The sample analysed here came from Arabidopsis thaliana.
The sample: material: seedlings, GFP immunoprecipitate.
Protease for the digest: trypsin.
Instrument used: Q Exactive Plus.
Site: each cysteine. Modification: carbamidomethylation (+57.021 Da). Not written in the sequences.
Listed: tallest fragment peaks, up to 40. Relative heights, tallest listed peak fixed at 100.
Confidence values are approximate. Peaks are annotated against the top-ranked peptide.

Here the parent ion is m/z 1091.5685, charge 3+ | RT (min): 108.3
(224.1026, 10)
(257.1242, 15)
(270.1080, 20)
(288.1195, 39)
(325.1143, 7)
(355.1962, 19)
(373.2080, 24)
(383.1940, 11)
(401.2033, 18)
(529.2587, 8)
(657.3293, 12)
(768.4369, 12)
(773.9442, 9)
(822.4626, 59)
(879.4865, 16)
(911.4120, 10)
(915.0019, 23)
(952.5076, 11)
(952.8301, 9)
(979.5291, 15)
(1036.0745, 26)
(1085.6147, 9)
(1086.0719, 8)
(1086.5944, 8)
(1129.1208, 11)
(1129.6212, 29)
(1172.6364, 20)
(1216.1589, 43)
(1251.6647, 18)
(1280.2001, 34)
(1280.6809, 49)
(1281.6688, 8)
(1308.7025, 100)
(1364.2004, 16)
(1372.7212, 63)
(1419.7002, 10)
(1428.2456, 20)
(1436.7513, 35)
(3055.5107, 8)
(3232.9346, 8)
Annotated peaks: 257.1242 (int QQ), 270.1080 (b3-H2O), 288.1195 (b3), 373.2080 (a4), 383.1940 (b4-H2O), 401.2033 (b4), 529.2587 (b5), 657.3293 (b6), 768.4369 (y7), 773.9442 (y14^2+), 822.4626 (y15^2+), 879.4865 (y16^2+), 911.4120 (b10-H2O), 915.0019 (y17^2+), 979.5291 (y18^2+), 1036.0745 (y19^2+), 1085.6147 (y20^2+), 1129.1208 (y21^2+), 1172.6364 (y22^2+), 1216.1589 (y23^2+), 1251.6647 (y24^2+), 1280.2001 (y25^2+), 1308.7025 (y26^2+), 1364.2004 (y27-NH3^2+), 1372.7212 (y27^2+), 1428.2456 (y28-NH3^2+), 1436.7513 (y28^2+)
Proposed peptides:
#1 ESAIQQGGASSSVLEANPPPRESIVPVVNPSR	0.99
Mods: none
Theoretical neutral mass: 3271.6797 Da
Matched intensity: 79%
Cleavages seen: 17 of 31